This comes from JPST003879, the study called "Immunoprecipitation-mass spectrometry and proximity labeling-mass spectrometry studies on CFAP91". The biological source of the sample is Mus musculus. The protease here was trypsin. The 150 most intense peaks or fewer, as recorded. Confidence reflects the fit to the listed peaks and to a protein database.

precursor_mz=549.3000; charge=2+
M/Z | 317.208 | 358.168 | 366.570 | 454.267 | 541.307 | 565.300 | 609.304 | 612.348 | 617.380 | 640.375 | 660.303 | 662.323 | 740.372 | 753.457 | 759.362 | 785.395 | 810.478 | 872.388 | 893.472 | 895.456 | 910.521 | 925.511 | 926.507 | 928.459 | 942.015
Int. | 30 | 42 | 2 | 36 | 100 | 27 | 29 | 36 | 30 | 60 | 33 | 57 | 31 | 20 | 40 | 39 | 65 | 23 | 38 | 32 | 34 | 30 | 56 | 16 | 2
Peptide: TADGIVSH[Carbamidomethyl]LK
Confidence: 70%
Other possibilities: none in contention
Neutral mass: 1096.585 Da
Peak annotations: 541.307 y4, 640.375 y5, 753.457 y6, 810.478 y7, 925.511 y8